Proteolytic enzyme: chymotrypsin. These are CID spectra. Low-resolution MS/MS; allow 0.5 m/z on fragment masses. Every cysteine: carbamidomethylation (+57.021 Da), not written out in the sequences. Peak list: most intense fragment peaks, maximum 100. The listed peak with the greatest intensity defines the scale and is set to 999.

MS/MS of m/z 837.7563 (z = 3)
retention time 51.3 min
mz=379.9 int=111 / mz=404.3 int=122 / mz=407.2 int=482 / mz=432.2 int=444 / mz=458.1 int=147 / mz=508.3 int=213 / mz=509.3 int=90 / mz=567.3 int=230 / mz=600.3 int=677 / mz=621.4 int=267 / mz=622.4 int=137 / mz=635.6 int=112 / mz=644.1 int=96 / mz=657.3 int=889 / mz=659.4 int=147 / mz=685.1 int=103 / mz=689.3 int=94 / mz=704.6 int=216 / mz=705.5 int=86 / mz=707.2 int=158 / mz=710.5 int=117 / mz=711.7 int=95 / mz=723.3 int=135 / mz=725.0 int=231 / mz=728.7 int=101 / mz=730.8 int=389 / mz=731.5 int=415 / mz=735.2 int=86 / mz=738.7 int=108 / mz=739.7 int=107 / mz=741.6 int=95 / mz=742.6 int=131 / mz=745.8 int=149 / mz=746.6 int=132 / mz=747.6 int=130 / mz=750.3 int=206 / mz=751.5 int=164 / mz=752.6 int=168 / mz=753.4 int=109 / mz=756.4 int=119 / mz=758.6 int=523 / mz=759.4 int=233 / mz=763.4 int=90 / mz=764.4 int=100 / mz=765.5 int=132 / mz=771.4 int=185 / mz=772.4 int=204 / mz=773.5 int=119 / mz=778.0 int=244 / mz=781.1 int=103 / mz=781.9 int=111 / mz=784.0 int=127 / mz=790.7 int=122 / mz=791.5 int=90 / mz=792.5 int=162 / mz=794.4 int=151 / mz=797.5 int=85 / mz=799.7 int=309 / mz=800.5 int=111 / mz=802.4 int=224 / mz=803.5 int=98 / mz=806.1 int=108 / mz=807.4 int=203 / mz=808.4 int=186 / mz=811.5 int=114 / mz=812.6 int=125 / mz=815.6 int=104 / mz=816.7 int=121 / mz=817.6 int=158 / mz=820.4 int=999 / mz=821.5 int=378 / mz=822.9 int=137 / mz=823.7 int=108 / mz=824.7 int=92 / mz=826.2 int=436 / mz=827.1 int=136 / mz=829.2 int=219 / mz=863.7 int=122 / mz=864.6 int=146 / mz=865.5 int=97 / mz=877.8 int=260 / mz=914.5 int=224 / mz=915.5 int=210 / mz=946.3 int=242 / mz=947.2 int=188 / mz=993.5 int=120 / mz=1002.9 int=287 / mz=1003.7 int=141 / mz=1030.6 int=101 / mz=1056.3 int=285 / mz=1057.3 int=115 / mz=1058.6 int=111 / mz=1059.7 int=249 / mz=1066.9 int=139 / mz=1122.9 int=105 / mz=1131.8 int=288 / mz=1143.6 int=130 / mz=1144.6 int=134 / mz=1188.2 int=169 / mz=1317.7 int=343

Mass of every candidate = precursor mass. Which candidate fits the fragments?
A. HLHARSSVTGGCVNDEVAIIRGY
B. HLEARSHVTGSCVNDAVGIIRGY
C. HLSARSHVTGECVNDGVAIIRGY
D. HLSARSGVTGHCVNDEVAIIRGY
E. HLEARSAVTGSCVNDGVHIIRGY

The answer is HLEARSAVTGSCVNDGVHIIRGY, option E. Number of matched b and y ions: 9 for A, 9 for B, 7 for C, 12 for D and 22 for E.

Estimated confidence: 0.99
Explained peaks: [(508.3, "y4"), (621.4, "y5"), (914.5, "y8"), (1143.6, "y10"), (1066.9, "y20(2+)"), (765.5, "b7"), (864.6, "b8"), (635.6, "b12(2+)"), (685.1, "b13(2+)"), (799.7, "b15(2+)"), (877.8, "b17(2+)"), (946.3, "b18(2+)"), (1002.9, "b19(2+)"), (758.6, "y6 or b21(3+)"), (509.3, "y4+i"), (622.4, "y5+i"), (865.5, "b8+i")]